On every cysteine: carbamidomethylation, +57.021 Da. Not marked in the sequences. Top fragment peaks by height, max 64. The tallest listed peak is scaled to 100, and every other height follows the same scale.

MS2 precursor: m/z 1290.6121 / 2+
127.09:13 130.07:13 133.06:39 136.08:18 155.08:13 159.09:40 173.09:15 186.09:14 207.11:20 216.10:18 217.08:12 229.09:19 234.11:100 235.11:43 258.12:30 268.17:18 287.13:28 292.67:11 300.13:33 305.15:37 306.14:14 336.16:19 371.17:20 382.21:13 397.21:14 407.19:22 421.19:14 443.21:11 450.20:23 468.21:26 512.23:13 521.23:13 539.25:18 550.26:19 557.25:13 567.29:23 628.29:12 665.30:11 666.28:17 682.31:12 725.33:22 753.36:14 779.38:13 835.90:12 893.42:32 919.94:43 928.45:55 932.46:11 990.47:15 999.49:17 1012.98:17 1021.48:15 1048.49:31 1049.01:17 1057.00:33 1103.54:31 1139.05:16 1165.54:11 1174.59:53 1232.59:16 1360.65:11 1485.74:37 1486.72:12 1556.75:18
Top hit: GPLENLNDHLADPVANNAWAYATN - 0.99
Mods: none | Theoretical neutral mass: 2579.2041 Da | Intensity explained: 79% | Bond coverage: 15 of 23 | Observed mass: 2579.210 Da
Peak identities:
127.09 13 a2
130.07 13 ?
133.06 39 y1
136.08 18 imm Y
155.08 13 b2
159.09 40 imm W
173.09 15 AT internal
186.09 14 AN internal
207.11 20 AY-CO internal
216.10 18 y2-H2O
217.08 12 y2-NH3
229.09 19 NN internal
234.11 100 y2
235.11 43 AY internal
258.12 30 AW internal
268.17 18 b3
287.13 28 y3-H2O
292.67 11 ?
300.13 33 ANN internal
305.15 37 y3
306.14 14 AYA internal
336.16 19 YAT internal
371.17 20 ANNA internal
382.21 13 PVAN internal
397.21 14 b4
407.19 22 AYAT internal
421.19 14 WAY internal
443.21 11 ?
450.20 23 y4-H2O
468.21 26 y4
512.23 13 ?
521.23 13 y5-H2O
539.25 18 y5
550.26 19 ?
557.25 13 ?
567.29 23 PVANNA internal
628.29 12 ?
665.30 11 ?
666.28 17 ?
682.31 12 ?
725.33 22 y6
753.36 14 ?
779.38 13 ?
835.90 12 b16++
893.42 32 ?
919.94 43 b18-NH3++
928.45 55 b18++
932.46 11 ?
990.47 15 b9
999.49 17 ?
1012.98 17 b19-NH3++
1021.48 15 b19++
1048.49 31 b20-NH3++
1049.01 17 ?
1057.00 33 b20++
1103.54 31 b10
1139.05 16 ?
1165.54 11 b22-NH3++
1174.59 53 b11
1232.59 16 ?
1360.65 11 ?
1485.74 37 b14
1486.72 12 ?
1556.75 18 b15

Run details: Sample species: Physcomitrium patens. 15N metabolic labelling of protonema, mill homogenisation, SDS extraction, FASP tryptic digestion; nanoLC C18 50 cm gradient on Q Exactive Plus, positive mode, top-12 HCD data-dependent acquisition. Sample conditions: material: protonema; treatment: high light; time: 1 h; mixed genotypes: wild type background (plastid roGFP2 sensor line) and gr1 knockout. Proteins were cut into peptides with trypsin. The fragmentation method was HCD.